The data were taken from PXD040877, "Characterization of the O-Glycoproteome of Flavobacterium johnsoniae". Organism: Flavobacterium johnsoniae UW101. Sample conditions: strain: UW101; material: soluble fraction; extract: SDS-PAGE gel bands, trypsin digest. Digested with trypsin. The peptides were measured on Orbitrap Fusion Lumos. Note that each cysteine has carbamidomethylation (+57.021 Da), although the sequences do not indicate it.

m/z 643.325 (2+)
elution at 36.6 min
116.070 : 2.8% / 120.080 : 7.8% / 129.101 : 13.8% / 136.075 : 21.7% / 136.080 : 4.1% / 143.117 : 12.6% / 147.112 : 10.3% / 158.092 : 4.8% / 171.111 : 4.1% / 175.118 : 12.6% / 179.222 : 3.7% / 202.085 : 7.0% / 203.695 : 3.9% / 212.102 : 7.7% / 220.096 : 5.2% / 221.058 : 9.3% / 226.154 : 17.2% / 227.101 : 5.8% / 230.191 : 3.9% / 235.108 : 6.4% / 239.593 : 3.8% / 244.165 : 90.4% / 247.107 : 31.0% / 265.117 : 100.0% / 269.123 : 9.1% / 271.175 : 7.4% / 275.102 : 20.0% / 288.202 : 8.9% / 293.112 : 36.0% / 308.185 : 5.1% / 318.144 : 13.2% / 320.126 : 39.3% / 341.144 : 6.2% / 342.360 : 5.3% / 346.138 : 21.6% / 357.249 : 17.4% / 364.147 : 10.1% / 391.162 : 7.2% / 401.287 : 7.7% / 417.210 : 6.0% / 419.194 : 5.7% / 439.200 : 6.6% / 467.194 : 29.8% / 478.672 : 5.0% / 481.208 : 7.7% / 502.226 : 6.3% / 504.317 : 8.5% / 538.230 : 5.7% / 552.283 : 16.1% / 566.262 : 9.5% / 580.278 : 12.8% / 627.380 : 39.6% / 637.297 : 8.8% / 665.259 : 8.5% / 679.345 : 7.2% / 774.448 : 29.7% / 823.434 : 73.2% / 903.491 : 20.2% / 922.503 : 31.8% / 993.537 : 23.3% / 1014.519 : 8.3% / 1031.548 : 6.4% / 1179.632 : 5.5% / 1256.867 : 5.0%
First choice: EYAVGM[Dioxidation]VFLPK [90%]
Intensity explained: 64% | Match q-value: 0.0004 | Protein: Glutamate synthase [NADPH] large chain (Fjoh_2161, A5FHX7) | Residues: 99-109 | Species: Flavobacterium johnsoniae | Neutral mass: 1284.635 Da | Stretches of unproven order: E1-Y2, G5-V7
Labelled peaks: y1 = 147.112 | y2 = 244.165 | y3 = 357.249 | y4 = 504.317 | y7 = 823.434 | y8 = 922.503 | y9 = 993.537 | b2 = 293.112 | b3 = 364.147 | y1-H2O = 129.101 | y2-H2O = 226.154 | b2-H2O = 275.102 | b3-H2O = 346.138 | b5-H2O = 502.226 | b6-H2O = 665.259 | a2 = 265.117 | internal AV-CO = 143.117 | internal AV = 171.111 | internal GM[Dioxidation] = 221.058 | internal YA = 235.108 | internal VGM[Dioxidation] = 320.126 | internal AVGM[Dioxidation] = 391.162 | internal VGM[Dioxidation]V = 419.194 | internal GM[Dioxidation]VF = 467.194 | imm. F = 120.080 | imm. Y = 136.075